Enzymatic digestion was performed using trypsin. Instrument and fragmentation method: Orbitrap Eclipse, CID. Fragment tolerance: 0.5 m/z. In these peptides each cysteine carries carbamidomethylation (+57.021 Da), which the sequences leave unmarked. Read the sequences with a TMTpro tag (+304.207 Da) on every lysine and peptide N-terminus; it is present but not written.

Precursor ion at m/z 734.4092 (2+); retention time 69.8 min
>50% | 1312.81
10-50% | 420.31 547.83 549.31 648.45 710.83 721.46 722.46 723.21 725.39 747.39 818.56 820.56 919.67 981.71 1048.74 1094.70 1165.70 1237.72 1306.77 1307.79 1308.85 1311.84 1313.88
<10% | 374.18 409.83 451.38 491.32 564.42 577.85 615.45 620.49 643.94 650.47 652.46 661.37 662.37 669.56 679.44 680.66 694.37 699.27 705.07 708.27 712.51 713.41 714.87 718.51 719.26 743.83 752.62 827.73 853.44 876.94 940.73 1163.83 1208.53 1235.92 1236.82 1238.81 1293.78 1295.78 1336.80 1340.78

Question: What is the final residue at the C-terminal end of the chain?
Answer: Arginine, R.

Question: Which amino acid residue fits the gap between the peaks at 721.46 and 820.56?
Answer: The difference is 99.10, which corresponds to valine (V), residue mass 99.07.

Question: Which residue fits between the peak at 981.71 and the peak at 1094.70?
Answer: Measured gap 112.99 versus residue mass 113.08: a match to leucine or isoleucine (L/I).

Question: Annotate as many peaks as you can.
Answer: 374.18 [y4], 650.47 [y6 +YI], 721.46 [y7 +A], 820.56 [y8 +V], 919.67 [y9 +V], 1048.74 [y10 +E], 420.31 [b1 +D], 549.31 [b2 +E], 648.45 [b3 +V], 747.39 [b4 +V], 818.56 [b5 +A], 981.71 [b6 +Y], 1094.70 [b7 +I], 1165.70 [b8 +A], 1236.82 [b9 +A], 1293.78 [b10 +G], 620.49 [a3], 725.39 [p-H2O 2+]

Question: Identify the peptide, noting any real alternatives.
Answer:
1. DEVVAYIAAGR: 99%

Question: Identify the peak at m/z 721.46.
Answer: For m/z 721.46, the assignment is y7: the last 7 residues (AYIAAGR), charge 1+.

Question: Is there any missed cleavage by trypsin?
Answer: Zero.

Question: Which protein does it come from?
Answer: histidine kinase (DEJ46_12585, A0A5P2APB0), residues 116 to 126.

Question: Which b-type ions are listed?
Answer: b1, b2, b3, b4, b5, b6, b7, b8, b9 and b10.